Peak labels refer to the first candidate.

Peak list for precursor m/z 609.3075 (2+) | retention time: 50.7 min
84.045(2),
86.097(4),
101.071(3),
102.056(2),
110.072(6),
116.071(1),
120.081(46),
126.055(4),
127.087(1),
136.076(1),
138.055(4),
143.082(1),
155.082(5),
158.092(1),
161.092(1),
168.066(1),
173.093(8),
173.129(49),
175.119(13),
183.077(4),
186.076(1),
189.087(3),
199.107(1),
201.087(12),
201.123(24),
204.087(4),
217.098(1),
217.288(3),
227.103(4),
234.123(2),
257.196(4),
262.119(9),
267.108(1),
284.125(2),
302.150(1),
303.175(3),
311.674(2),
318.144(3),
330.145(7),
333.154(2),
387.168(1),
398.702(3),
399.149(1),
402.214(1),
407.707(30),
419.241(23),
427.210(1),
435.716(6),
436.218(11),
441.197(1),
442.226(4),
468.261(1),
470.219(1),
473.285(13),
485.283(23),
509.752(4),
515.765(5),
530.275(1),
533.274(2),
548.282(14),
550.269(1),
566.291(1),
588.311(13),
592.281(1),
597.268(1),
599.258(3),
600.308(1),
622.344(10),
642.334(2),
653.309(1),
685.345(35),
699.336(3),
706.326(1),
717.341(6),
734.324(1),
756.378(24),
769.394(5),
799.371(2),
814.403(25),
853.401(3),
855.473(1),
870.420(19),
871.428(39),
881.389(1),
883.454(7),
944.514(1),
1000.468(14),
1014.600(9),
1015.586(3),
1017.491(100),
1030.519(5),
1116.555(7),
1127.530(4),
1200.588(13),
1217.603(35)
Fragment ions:
- y1 +R, 175.12
- y3 +PF, 419.24
- y4 +E, 548.28
- y5 +H, 685.35
- y6 +A, 756.38
- y7 +N, 870.42
- y7^2, 435.72
- y8 +F, 1017.49
- y9 +V, 1116.56
- b2 +TV, 201.12
- b5 +FNA, 533.27
- b7 +HE, 799.37
- y1-NH3, 158.09
- y3-NH3, 402.21
- y4-H2O, 530.28
- y7-NH3, 853.40
- y8-NH3, 1000.47
- y9-NH3^2, 550.27
- b6-NH3, 653.31
- a2, 173.13
- parent-H2O^2, 600.31
- parent, 1217.60
- internal EP-CO, 199.11
- internal EP, 227.10
- internal FN-CO, 234.12
- internal FN, 262.12
- internal HE, 267.11
- internal FNA, 333.15
- imm E-H2O, 84.05
- imm E, 102.06
- imm H, 110.07
- imm F, 120.08
Peptide call: TVFNAHEPFR, confident, 99%
PTMs: none
Chemical formula: C56H80N16O15
Monoisotopic mass: 1216.5989 Da
Error: +1.3 ppm
Intensity explained: 57%
Bonds covered: 8 of 9
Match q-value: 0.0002
Neutral mass: 1216.600 Da
Probable second peptide in the scan: EAFGPEDGLQR (2+, m/z 609.79): b2 201.09, y4 473.29, y5 588.31, y7 814.40, y8 871.43

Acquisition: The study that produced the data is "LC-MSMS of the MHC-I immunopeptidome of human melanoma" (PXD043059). The sample analysed here came from Homo sapiens. Conditions of this sample: extract: MHC class I immunoprecipitated peptides. These are peptides measured without any protease digest. What were the spectra measured on? orbitrap.